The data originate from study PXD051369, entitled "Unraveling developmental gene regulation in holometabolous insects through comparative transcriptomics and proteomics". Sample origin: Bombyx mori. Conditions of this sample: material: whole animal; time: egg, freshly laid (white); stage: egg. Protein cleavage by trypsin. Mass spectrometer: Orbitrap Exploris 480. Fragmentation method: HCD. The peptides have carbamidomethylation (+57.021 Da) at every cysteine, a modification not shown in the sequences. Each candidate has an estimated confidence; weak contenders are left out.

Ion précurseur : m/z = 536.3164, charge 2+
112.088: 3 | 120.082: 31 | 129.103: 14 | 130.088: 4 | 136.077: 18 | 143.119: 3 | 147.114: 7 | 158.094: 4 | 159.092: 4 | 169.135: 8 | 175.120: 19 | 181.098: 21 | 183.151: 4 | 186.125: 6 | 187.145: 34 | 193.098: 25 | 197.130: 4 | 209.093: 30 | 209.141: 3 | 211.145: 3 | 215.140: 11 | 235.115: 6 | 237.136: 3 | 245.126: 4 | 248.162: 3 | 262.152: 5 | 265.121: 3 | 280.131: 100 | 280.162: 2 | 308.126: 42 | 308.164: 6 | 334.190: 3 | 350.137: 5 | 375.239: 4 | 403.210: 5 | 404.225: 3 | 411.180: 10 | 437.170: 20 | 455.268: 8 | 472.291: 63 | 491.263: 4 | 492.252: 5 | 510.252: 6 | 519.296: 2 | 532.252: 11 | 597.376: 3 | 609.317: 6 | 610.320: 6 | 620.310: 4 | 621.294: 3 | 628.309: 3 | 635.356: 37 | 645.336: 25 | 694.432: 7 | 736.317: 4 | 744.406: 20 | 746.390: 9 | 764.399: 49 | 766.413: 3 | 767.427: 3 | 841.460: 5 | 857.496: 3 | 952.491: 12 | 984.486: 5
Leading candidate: TLYPHVLTK
Confidence in the match: high, 90%
Could also be: -
Mods: none; Molecular formula: C51H82N12O13; Intensity explained: 14%; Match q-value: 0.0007; Protein: Uncharacterized protein (A0A8R1WHV7); Position in protein: 469-477; Precursor neutral mass: 1070.618 Da
Marked peaks: 129.103 = y1-H2O, 130.088 = y1-NH3, 136.077 = Imm-Y, 147.114 = y1, 187.145 = a2, 197.130 = b2-H2O, 215.140 = b2, 248.162 = y2, 597.376 = y5, 694.432 = y6, 857.496 = y7
Likely also present: SWHVVMQDESTQR (3+, m/z 534.92): 175.120 = y1, 404.225 = y3, 411.180 = b3, 491.263 = y4, 510.252 = b4, 609.317 = b5